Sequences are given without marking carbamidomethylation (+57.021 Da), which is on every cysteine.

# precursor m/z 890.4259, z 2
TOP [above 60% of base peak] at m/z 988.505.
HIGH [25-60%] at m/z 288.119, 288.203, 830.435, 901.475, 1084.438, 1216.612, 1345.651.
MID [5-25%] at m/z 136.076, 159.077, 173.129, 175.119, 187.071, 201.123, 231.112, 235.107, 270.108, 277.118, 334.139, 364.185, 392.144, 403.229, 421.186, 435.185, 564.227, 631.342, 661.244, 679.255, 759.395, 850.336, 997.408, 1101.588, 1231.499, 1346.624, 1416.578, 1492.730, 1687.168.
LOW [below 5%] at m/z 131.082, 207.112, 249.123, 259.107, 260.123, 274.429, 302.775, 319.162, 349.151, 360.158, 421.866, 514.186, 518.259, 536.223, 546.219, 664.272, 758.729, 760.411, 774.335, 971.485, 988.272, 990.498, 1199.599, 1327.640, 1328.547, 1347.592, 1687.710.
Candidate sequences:
1. TGEFEDISAAQLDDLR [very high, 99%]
Mods: none
Bond coverage: 14 of 15
Protein match: Limpet, isoform K (Lmpt, Q7KUQ6)
Protein positions: 1366-1381
Organism: Drosophila melanogaster
Neutral mass: 1778.837 Da
Fragment matches: 988.505 (y9+) | 288.203 (y2+) | 1216.612 (y11+) | 901.475 (y8+) | 288.119 (b3+) | 1345.651 (y12+) | 830.435 (y7+) | 1101.588 (y10+) | 277.118 (internal-EF) | 175.119 (y1+) | 392.144 (internal-FED) | 159.077 (b2+) | 679.255 (b6+) | 631.342 (y5+) | 403.229 (y3+) | 759.395 (y6+) | 1492.730 (y13+) | 334.139 (internal-GEF) | 435.185 (b4+) | 661.244 (b6-H2O+) | 564.227 (b5+) | 187.071 (internal-GE) | 270.108 (b3-H2O+) | 259.107 (internal-EF-H2O) | 546.219 (b5-H2O+) | 774.335 (b7-H2O+) | 131.082 (a2+) | 1199.599 (y11-NH3+) | 249.123 (internal-EF-CO) | 1327.640 (y12-H2O+) | 260.123 (a3+) | 971.485 (y9-NH3+) | 518.259 (y4+)
Probably mixed in: SIYANFSFGEQDMDR [z=2] - 201.123 (b2+) | 364.185 (b3+) | 421.186 (y3+) | 664.272 (y5+) | 850.336 (y7+) | 997.408 (y8+) | 1084.438 (y9+) | 1231.499 (y10+) | 1416.578 (y12+)

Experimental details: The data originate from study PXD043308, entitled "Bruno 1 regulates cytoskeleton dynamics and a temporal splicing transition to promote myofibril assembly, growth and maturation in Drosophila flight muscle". Organism of origin: Drosophila melanogaster. Sample conditions: material: flight muscle. Protease for the digest: trypsin. The mass spectrometer used was Q Exactive HF, with HCD as the fragmentation method.